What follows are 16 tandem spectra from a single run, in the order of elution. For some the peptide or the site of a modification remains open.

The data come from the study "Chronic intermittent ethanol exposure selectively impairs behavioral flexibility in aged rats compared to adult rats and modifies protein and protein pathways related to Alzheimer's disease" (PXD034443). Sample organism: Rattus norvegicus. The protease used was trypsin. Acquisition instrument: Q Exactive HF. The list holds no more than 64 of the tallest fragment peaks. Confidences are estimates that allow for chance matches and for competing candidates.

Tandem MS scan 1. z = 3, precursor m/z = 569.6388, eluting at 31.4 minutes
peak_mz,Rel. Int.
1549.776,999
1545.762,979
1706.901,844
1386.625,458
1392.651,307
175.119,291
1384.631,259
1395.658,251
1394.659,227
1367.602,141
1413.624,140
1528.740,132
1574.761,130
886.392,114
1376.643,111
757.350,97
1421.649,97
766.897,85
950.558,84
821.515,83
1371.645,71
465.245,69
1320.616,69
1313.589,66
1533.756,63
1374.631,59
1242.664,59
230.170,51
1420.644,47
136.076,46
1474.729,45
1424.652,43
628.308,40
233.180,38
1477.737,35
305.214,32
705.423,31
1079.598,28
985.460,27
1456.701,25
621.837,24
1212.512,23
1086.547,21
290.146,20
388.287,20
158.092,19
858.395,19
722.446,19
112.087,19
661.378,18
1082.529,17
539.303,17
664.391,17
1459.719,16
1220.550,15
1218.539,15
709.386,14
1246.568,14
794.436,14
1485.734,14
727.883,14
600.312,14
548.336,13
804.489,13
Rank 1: [TMTpro]-C[Carbamidomethyl]YEEVK[TMTpro]DR
Probability: 99%
Precursor mass error: -0.5 ppm
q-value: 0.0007
Measured neutral mass: 1705.895 Da
Explained peaks: 112.087: imm(R-NH3) | 136.076: imm(Y) | 158.092: y1-NH3 | 175.119: y1 | 290.146: y2 | 305.214: cleaved tag | 465.245: b1 | 600.312: a2 | 621.837: y7^2 | 628.308: b2 | 705.423: y3-NH3 | 709.386: b6^2 | 722.446: y3 | 757.350: b3 | 766.897: b7^2 | 804.489: y4-NH3 | 821.515: y4 | 858.395: a4 | 886.392: b4 | 950.558: y5 | 985.460: b5 | 1079.598: y6 | 1242.664: y7 | 1706.901: p

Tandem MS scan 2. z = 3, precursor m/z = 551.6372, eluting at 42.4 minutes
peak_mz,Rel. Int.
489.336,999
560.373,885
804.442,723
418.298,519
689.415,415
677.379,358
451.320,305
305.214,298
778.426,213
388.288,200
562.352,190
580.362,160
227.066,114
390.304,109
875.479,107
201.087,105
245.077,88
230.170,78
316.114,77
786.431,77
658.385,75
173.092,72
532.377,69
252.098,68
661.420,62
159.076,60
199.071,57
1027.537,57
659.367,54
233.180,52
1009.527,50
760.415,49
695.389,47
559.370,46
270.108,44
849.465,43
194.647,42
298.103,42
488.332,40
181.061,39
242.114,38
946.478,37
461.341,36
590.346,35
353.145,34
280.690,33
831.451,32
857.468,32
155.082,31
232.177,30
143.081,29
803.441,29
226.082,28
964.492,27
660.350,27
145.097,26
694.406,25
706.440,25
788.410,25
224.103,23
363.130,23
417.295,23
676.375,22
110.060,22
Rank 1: [TMTpro]-LAAEDATN[Ammonia-loss]EK[TMTpro]
Probability: 75%
Other possibilities: other (prob. 25%)
Measured neutral mass: 1651.890 Da
Explained peaks: 143.081: internal-AA | 145.097: internal-AT-CO | 155.082: internal-AT-H2O | 173.092: internal-AT | 181.061: internal-TN[Ammonia-loss]-H2O | 199.071: internal-TN[Ammonia-loss] | 201.087: internal-AE | 227.066: internal-N[Ammonia-loss]E | 245.077: internal-ED | 252.098: internal-ATN[Ammonia-loss]-H2O | 270.108: internal-ATN[Ammonia-loss] | 298.103: internal-AED-H2O | 305.214: cleaved tag | 316.114: internal-AED | 390.304: a1 | 418.298: b1 | 451.320: y1 | 461.341: a2 | 489.336: b2 | 532.377: a3 | 560.373: b3 | 562.352: y2-H2O | 580.362: y2 | 659.367: y3-H2O | 660.350: y3-NH3 | 661.420: a4 | 677.379: y3 | 689.415: b4 | 760.415: y4-H2O | 778.426: y4 | 786.431: b5-H2O | 804.442: b5 | 831.451: y5-H2O | 849.465: y5 | 857.468: b6-H2O | 875.479: b6 | 946.478: y6-H2O | 964.492: y6

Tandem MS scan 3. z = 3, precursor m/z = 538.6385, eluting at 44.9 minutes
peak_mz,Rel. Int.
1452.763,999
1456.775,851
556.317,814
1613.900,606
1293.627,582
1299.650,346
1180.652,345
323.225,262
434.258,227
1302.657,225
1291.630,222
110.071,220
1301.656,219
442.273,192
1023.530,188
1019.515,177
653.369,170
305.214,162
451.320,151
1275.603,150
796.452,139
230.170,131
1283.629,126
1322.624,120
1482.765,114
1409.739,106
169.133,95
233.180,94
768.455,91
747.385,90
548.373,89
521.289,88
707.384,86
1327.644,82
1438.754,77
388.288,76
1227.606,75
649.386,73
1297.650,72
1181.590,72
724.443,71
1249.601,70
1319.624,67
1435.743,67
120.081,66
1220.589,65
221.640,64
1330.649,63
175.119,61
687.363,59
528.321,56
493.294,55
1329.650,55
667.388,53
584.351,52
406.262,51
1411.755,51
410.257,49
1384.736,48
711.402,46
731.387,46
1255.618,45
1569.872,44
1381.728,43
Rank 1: none found
Measured neutral mass: 1612.894 Da

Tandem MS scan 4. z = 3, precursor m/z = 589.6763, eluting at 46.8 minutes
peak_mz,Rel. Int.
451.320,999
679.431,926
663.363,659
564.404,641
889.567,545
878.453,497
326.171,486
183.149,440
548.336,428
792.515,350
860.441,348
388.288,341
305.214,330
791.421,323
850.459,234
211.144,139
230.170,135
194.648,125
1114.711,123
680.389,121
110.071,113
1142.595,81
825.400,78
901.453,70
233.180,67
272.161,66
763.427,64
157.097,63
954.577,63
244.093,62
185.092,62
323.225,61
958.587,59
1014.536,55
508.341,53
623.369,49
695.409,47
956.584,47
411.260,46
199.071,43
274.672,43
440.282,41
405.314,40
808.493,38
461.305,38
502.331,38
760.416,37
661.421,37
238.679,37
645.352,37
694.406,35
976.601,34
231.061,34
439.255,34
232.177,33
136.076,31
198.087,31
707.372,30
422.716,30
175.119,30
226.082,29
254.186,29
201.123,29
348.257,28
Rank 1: K[TMTpro]DDQSPLDIK[TMTpro]
Probability: 98%
Precursor mass error: -0.0 ppm
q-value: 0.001
Measured neutral mass: 1766.007 Da
Explained peaks: 157.097: internal-SP-CO | 183.149: internal-PL-CO | 185.092: internal-SP | 211.144: internal-PL | 231.061: internal-DD | 244.093: internal-DQ | 274.672: b2^2 | 305.214: cleaved tag | 326.171: internal-PLD | 405.314: a1 | 439.255: internal-PLDI | 451.320: y1 | 548.336: b2 | 564.404: y2 | 645.352: b3-H2O | 661.421: y3-H2O | 663.363: b3 | 679.431: y3 | 763.427: a4 | 791.421: b4 | 792.515: y4 | 850.459: a5 | 860.441: b5-H2O | 878.453: b5 | 889.567: y5 | 958.587: y6-H2O | 976.601: y6

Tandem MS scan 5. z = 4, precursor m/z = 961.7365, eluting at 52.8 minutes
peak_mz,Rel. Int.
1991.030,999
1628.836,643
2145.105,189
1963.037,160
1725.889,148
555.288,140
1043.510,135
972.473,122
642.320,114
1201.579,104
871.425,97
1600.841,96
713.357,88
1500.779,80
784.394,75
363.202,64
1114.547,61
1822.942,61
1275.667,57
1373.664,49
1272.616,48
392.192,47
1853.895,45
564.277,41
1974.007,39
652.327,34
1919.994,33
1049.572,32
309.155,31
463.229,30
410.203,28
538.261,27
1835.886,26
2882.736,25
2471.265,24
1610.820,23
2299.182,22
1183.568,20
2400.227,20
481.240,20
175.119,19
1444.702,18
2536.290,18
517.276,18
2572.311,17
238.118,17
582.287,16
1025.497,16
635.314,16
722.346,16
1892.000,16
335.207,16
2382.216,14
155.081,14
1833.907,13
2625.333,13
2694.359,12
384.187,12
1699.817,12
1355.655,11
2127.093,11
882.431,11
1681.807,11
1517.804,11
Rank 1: none found
Measured neutral mass: 3842.917 Da

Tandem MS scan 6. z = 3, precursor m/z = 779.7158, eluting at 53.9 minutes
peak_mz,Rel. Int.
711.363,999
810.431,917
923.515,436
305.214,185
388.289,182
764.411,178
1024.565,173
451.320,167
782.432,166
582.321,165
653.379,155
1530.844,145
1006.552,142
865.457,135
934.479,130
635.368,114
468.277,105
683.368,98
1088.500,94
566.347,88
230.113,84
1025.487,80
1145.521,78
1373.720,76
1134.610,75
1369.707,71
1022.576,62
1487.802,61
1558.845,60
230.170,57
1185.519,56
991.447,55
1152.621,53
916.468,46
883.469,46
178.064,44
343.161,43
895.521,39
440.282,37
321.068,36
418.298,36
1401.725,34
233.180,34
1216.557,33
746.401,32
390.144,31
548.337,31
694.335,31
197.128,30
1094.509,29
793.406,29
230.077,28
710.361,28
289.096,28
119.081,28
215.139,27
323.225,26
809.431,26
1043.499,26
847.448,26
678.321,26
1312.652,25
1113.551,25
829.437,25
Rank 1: [TMTpro]-YNEVLTQC[Carbamidomethyl]C[Carbamidomethyl]TE[Dehydrated]SDK[TMTpro]
Probability: 70%
Other possibilities: [TMTpro]-YNEVLTQC[Carbamidomethyl]C[Carbamidomethyl]T[Dehydrated]ESDK[TMTpro] (prob. 15%); other (prob. 15%)
Same sequence; the site is what is uncertain.
Measured neutral mass: 2336.126 Da
Explained peaks for the leading candidate: 197.128: internal-LT-H2O | 215.139: internal-LT | 230.113: internal-TQ | 289.096: internal-QC[Carbamidomethyl] | 305.214: cleaved tag | 321.068: internal-C[Carbamidomethyl]C[Carbamidomethyl] | 343.161: internal-NEV | 390.144: internal-TQC[Carbamidomethyl] | 440.282: a1 | 451.320: y1 | 468.277: b1 | 548.337: y2-H2O | 566.347: y2 | 582.321: b2 | 635.368: y3-H2O | 653.379: y3 | 683.368: a3 | 694.335: b3-NH3 | 711.363: b3 | 746.401: y4-H2O | 764.411: y4 | 782.432: a4 | 793.406: b4-NH3 | 810.431: b4 | 847.448: y5-H2O | 865.457: y5 | 895.521: a5 | 923.515: b5 | 1006.552: b6-H2O | 1024.565: b6 | 1025.487: y6 | 1134.610: b7-H2O | 1152.621: b7 | 1185.519: y7 | 1312.652: b8

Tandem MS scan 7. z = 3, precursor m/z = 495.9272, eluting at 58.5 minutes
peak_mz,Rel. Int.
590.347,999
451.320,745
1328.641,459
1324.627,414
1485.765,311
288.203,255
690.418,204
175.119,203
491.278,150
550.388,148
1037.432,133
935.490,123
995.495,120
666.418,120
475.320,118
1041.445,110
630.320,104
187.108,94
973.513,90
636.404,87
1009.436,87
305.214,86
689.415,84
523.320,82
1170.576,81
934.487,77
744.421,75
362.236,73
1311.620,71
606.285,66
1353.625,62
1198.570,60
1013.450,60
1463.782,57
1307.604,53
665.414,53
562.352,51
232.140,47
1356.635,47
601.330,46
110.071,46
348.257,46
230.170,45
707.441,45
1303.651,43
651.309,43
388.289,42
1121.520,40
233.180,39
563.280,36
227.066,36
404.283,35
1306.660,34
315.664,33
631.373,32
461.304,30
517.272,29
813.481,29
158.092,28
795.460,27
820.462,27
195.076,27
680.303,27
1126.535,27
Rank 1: [TMTpro]-ADC[Carbamidomethyl]LVPSEIR plus a sodium ion in place of a proton (+21.982 Da), site not determined
Probability: 40%
Other possibilities: other (prob. 60%)
Measured neutral mass: 1484.760 Da
Explained peaks: 158.092: y1-NH3 | 175.119: y1 | 288.203: y2 | 305.214: cleaved tag | 348.257: a1 | 601.330: y5 | 813.481: y7 | 973.513: y8 | 1170.576: a8 | 1198.570: b8 | 1485.765: p

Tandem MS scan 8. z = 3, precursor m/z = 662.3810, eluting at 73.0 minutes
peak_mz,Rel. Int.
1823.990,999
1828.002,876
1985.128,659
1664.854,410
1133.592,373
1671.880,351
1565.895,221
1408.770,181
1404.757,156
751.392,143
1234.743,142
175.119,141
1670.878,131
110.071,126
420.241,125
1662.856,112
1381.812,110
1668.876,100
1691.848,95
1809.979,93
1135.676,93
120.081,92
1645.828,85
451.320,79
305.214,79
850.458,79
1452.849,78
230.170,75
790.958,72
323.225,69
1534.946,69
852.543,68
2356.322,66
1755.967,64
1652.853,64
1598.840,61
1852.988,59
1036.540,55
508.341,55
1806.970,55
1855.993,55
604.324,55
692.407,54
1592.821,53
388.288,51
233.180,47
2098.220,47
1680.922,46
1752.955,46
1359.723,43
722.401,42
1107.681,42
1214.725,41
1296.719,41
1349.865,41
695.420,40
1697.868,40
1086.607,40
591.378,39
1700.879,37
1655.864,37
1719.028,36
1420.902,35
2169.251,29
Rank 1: [TMTpro]-DK[TMTpro]PWVFAQMVR
Probability: 99%
Precursor mass error: -0.1 ppm
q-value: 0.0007
Measured neutral mass: 1984.121 Da
Explained peaks: 120.081: imm(F) | 175.119: y1 | 305.214: cleaved tag | 420.241: b1 | 604.324: y5 | 751.392: y6 | 790.958: b8^2 | 850.458: y7 | 852.543: b2 | 1036.540: y8 | 1107.681: a4 | 1133.592: y9 | 1135.676: b4 | 1234.743: b5 | 1381.812: b6 | 1452.849: b7 | 1565.895: y10 | 1985.128: p

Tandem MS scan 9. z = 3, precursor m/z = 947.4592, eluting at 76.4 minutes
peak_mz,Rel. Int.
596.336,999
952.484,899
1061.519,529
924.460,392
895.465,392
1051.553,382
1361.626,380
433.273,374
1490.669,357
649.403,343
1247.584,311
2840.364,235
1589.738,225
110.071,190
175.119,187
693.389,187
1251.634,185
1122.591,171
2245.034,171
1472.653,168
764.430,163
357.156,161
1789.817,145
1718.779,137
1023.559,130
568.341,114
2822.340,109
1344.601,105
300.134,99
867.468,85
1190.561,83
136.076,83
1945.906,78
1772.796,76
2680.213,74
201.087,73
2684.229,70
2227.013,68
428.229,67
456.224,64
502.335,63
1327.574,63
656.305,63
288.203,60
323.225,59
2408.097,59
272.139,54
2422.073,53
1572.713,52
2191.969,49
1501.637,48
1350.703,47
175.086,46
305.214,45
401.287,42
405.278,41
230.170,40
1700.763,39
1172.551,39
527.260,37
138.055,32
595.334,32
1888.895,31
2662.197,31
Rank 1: [TMTpro]-QYPW[Oxidation]GVAEVENGEHC[Carbamidomethyl]DFTILR
Probability: 90%
Precursor mass error: -0.1 ppm
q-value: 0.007
Measured neutral mass: 2839.356 Da
Explained peaks: 110.071: imm(H) | 136.076: imm(Y) | 175.119: y1 | 201.087: internal-AE | 272.139: internal-PW[Oxidation]-CO | 288.203: y2 | 300.134: internal-PW[Oxidation] | 305.214: cleaved tag | 357.156: internal-PW[Oxidation]G | 401.287: y3 | 405.278: a1 | 433.273: b1 | 456.224: internal-PW[Oxidation]GV | 502.335: y4 | 527.260: internal-PW[Oxidation]GVA | 568.341: a2 | 596.336: b2 | 649.403: y5 | 656.305: internal-PW[Oxidation]GVAE | 693.389: b3 | 764.430: y6 | 867.468: a4 | 895.465: b4 | 924.460: y7 | 952.484: b5 | 1023.559: a6 | 1051.553: b6 | 1061.519: y8 | 1122.591: b7 | 1172.551: y9-H2O | 1190.561: y9 | 1247.584: y10 | 1251.634: b8 | 1344.601: y11-NH3 | 1350.703: b9 | 1361.626: y11 | 1472.653: y12-H2O | 1490.669: y12 | 1572.713: y13-NH3 | 1589.738: y13 | 1700.763: y14-H2O | 1718.779: y14 | 1772.796: y15-NH3 | 1789.817: y15 | 1888.895: y16 | 1945.906: y17 | 2191.969: b16 | 2227.013: y19-H2O | 2245.034: y19 | 2408.097: y20 | 2422.073: b18-H2O | 2840.364: p

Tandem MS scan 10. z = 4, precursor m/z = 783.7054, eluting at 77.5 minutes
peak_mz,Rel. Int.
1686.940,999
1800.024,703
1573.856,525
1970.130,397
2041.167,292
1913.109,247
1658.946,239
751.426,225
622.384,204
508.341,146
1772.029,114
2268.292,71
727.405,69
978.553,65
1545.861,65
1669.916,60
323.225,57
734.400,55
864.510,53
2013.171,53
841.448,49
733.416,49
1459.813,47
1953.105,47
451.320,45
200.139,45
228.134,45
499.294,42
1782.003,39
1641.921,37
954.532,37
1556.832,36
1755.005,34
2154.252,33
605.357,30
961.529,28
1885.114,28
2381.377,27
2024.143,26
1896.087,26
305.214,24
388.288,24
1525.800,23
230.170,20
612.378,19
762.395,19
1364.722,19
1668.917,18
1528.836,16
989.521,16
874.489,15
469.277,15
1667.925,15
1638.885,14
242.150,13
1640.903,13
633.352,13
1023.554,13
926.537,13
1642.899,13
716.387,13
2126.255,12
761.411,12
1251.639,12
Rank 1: [TMTpro]-FRGHLDNISNNLLIGAINIENGK[TMTpro] with an M+1 precursor
Probability: 75%
Other possibilities: [TMTpro]-FRGHLDNISN[Deamidated]NLLIGAINIENGK[TMTpro] (prob. 5%); [TMTpro]-FRGHLDN[Deamidated]ISNNLLIGAINIENGK[TMTpro] (prob. 5%); other (prob. 15%)
The extra dalton could be deamidation or an isotope peak.
Measured neutral mass: 3130.792 Da (M+1 peak)
Explained peaks for the leading candidate: 242.150: internal-IGA | 305.214: cleaved tag | 451.320: y1 | 508.341: y2 | 605.357: y3-NH3 | 622.384: y3 | 733.416: y4-H2O | 734.400: y4-NH3 | 751.426: y4 | 864.510: y5 | 961.529: y6-NH3 | 978.553: y6 | 1970.130: y16-NH3

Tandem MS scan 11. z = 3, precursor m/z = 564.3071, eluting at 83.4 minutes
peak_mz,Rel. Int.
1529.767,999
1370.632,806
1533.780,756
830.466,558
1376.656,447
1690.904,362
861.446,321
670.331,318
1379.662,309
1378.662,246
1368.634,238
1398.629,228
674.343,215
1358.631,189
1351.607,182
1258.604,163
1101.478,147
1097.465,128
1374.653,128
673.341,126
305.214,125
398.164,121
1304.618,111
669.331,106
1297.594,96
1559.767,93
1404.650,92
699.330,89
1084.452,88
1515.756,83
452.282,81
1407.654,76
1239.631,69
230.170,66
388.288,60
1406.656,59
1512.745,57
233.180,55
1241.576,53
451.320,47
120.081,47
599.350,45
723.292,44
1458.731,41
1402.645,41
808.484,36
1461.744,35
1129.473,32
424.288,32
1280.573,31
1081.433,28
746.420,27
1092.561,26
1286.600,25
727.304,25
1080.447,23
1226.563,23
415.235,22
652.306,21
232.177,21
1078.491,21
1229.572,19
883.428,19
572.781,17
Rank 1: [TMTpro]-FFFDVGSNK[TMTpro] + a sodium ion in place of a proton (+21.982 Da) (site open)
Probability: 40%
Other possibilities: other (prob. 60%)
Measured neutral mass: 1689.899 Da
Explained peaks: 120.081: imm(F) | 305.214: cleaved tag | 424.288: a1 | 451.320: y1 | 452.282: b1 | 599.350: b2 | 746.420: b3 | 808.484: y5 | 883.428: b4 | 1092.561: y7 | 1239.631: y8 | 1690.904: p

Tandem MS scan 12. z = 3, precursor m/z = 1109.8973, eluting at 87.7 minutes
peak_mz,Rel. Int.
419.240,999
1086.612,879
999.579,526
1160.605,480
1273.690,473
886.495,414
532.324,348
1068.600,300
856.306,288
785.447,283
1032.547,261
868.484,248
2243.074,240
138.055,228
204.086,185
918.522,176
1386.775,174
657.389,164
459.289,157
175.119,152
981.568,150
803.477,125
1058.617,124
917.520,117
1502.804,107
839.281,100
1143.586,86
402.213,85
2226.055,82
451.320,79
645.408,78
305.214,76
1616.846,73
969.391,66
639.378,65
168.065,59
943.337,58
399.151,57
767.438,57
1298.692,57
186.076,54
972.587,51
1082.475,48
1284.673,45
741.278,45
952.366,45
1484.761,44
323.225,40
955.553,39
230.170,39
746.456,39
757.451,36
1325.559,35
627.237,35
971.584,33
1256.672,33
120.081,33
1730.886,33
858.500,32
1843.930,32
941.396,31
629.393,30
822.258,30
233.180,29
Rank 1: [TMTpro]-PGPTQTLSPN[Deamidated]GENNNDIIQDNGTIIPFR
Probability: 90%
Other possibilities: [TMTpro]-GPPTQTLSPN[Deamidated]GENNNDIIQDNGTIIPFR (prob. 10%)
Two adjacent residues could be the other way round.
Precursor mass error: -0.1 ppm
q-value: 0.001
Measured neutral mass: 3326.670 Da
Explained peaks for the leading candidate: 120.081: imm(F) | 175.119: y1 | 305.214: cleaved tag | 399.151: internal-PN[Deamidated]GE | 402.213: y3-NH3 | 419.240: y3 | 459.289: b2 | 532.324: y4 | 627.237: internal-PN[Deamidated]GENN | 629.393: a4 | 639.378: b4-H2O | 645.408: y5 | 657.389: b4 | 746.456: y6 | 757.451: a5 | 767.438: b5-H2O | 785.447: b5 | 803.477: y7 | 858.500: a6 | 868.484: b6-H2O | 886.495: b6 | 917.520: y8 | 971.584: a7 | 981.568: b7-H2O | 999.579: b7 | 1032.547: y9 | 1058.617: a8 | 1068.600: b8-H2O | 1086.612: b8 | 1143.586: y10-NH3 | 1160.605: y10 | 1256.672: y11-NH3 | 1273.690: y11 | 1298.692: b10 | 1386.775: y12 | 1484.761: b12 | 1843.930: y16

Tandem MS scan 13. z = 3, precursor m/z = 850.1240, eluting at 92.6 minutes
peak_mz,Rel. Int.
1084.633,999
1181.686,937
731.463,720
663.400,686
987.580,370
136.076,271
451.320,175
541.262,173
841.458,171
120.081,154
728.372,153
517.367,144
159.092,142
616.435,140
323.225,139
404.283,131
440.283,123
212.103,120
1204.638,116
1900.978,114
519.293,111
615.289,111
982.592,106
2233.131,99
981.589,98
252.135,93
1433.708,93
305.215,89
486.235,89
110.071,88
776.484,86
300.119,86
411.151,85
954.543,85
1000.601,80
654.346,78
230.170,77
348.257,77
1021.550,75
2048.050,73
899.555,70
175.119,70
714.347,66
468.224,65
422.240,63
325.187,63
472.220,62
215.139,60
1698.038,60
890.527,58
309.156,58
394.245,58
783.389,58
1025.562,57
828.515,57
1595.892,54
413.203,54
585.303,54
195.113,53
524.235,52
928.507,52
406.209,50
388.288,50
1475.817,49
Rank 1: EIWGVEPSDLQIPPPNLPK[TMTpro]D
Probability: 90%
Precursor mass error: -1.7 ppm
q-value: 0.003
Measured neutral mass: 2547.350 Da
Explained peaks: 159.092: imm(W) | 215.139: a2 | 300.119: internal-PSD | 305.215: cleaved tag | 309.156: internal-PPN | 325.187: internal-PNL | 406.209: internal-PPPN | 413.203: internal-VEPS | 422.240: internal-PPNL | 468.224: b4-H2O | 472.220: internal-WGVE | 486.235: b4 | 519.293: internal-PPPNL | 541.262: internal-PSDLQ | 585.303: b5 | 654.346: internal-PSDLQI | 663.400: y3 | 714.347: b6 | 776.484: y4 | 890.527: y5 | 987.580: y6 | 1084.633: y7 | 1181.686: y8

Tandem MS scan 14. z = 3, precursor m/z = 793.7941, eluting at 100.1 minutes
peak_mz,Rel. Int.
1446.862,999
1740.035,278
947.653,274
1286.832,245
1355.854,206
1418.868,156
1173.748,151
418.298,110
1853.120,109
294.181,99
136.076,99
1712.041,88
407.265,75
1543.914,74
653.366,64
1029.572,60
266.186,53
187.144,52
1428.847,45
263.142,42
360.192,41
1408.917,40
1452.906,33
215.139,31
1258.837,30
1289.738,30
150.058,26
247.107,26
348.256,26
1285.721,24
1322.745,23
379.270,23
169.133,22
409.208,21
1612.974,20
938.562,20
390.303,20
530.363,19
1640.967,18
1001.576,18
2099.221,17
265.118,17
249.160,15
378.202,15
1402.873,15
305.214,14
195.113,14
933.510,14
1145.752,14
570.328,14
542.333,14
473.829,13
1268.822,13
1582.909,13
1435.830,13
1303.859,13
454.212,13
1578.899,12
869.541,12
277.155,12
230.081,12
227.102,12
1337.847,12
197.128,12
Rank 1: [TMTpro]-LPK[TMTpro]PELC[Carbamidomethyl]PPVLYTLM
Probability: 99%
Precursor mass error: +0.1 ppm
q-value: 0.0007
Measured neutral mass: 2378.360 Da
Explained peaks: 136.076: imm(Y) | 150.058: y1 | 169.133: internal-PV-CO | 187.144: internal-TL-CO | 195.113: internal-PP | 197.128: internal-PV | 215.139: internal-TL | 227.102: internal-PE | 247.107: internal-YT-H2O | 249.160: internal-LY-CO | 263.142: y2 | 265.118: internal-YT | 277.155: internal-LY | 294.181: internal-PPV | 305.214: cleaved tag | 360.192: internal-LYT-H2O | 378.202: internal-LYT | 390.303: a1 | 407.265: internal-PPVL | 418.298: b1 | 454.212: internal-C[Carbamidomethyl]PPV | 530.363: internal-PK[TMTpro] | 570.328: internal-PPVLY | 869.541: internal-PK[TMTpro]PEL | 933.510: y8 | 947.653: b3 | 1029.572: internal-PK[TMTpro]PELC[Carbamidomethyl] | 1145.752: a5 | 1173.748: b5 | 1258.837: a6 | 1268.822: b6-H2O | 1286.832: b6 | 1418.868: a7 | 1428.847: b7-H2O | 1446.862: b7 | 1543.914: b8 | 1612.974: a9 | 1640.967: b9 | 1712.041: a10 | 1740.035: b10 | 1853.120: b11 | 2099.221: b13-H2O

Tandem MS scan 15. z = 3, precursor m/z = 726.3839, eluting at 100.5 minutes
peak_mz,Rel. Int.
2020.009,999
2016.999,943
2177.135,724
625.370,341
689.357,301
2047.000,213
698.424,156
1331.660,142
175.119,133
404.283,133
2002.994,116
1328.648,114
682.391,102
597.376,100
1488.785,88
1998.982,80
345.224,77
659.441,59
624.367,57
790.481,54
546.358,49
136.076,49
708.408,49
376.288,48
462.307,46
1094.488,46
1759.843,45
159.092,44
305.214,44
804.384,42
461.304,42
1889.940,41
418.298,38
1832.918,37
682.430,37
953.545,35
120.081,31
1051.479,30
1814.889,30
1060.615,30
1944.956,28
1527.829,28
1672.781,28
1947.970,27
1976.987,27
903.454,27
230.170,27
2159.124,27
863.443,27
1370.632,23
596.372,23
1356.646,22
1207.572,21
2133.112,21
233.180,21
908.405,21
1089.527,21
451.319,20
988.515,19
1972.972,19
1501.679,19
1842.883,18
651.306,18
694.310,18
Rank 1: not identified
Measured neutral mass: 2176.130 Da

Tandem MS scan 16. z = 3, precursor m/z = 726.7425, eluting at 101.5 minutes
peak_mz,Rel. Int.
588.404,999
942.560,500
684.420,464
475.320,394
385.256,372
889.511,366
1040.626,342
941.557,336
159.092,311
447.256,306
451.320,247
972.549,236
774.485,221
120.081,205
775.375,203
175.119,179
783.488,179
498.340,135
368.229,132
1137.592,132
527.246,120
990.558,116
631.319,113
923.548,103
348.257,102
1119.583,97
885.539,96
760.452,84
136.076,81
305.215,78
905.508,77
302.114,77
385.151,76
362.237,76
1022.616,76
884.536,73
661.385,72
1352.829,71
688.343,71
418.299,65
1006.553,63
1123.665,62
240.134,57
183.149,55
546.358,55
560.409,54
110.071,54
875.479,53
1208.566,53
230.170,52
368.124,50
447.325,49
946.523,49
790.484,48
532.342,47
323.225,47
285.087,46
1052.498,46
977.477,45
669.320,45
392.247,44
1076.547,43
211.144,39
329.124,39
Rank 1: [TMTpro]-GLIWDTM[Oxidation]VGTVWIPLR with an M+1 precursor
Probability: 99%
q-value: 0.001
Measured neutral mass: 2177.206 Da (M+1 peak)
Explained peaks: 159.092: imm(W) | 175.119: y1 | 183.149: internal-IP-CO | 211.144: internal-IP | 302.114: internal-WD | 305.215: cleaved tag | 362.237: b1 | 368.229: y3-NH3 | 385.256: y3 | 392.247: y6^2 | 447.325: a2 | 475.320: b2 | 498.340: y4 | 560.409: a3 | 588.404: b3 | 684.420: y5 | 774.485: b4 | 783.488: y6 | 884.536: y7 | 885.539: y7 13C | 889.511: b5 | 923.548: y8-H2O | 941.557: y8 | 942.560: y8 13C | 972.549: b6-H2O | 990.558: b6 | 1022.616: y9-H2O | 1040.626: y9 | 1119.583: b7-H2O | 1123.665: y10-CH4SO | 1137.592: b7